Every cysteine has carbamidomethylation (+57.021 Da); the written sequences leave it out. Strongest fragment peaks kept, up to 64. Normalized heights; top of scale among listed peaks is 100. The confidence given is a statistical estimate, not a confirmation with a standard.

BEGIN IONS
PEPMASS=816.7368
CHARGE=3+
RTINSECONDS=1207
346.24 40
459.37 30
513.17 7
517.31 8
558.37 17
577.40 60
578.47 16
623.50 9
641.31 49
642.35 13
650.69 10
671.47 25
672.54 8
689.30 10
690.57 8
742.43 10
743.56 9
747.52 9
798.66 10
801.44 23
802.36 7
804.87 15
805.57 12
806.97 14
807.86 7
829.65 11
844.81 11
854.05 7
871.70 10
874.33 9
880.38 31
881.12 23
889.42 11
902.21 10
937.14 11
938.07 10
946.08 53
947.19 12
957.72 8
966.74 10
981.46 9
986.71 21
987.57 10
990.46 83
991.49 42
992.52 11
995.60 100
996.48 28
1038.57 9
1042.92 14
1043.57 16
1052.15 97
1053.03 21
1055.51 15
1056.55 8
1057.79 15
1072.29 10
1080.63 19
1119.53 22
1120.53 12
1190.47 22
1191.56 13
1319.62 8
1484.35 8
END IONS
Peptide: DGTGSVTAANSSTLNDGASALVLGNR - firm
Modifications: none
Precursor mass error: -0.1 ppm
Bonds covered: 11 of 25
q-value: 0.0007
Source protein: acetyl-CoA C-acetyltransferase (LEL_01088, A0A168KD45)
Position in protein: 271-296
Order not fixed by the main ion series: D1-V6, T7-A8, A9-N10, S11-T13, L14-A18, N25-R26
Peak annotations:
ion	m/z
y3	346.24
y4	459.37
b6	517.31
y5	558.37
y13²⁺	650.69
y6	671.47
y6+i	672.54
b8	689.30
y7	742.43
b18-H2O²⁺	801.44
y8	829.65
y17²⁺ or b19-H2O²⁺	844.81
b19²⁺	854.05
y18-H2O²⁺	871.70
b10	874.33
y18²⁺ or b20-H2O²⁺	880.38
b20²⁺	889.42
b21-H2O²⁺	937.14
b21²⁺	946.08
y20²⁺	966.74
b22-H2O²⁺	986.71
b22²⁺	995.60
b23²⁺	1052.15
y11-NH3	1055.51
y11-NH3+i	1056.55
b24²⁺	1080.63

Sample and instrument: Enzyme used for proteolysis: trypsin. What were the spectra measured on? LTQ Orbitrap. Fragment tolerance: 0.5 m/z.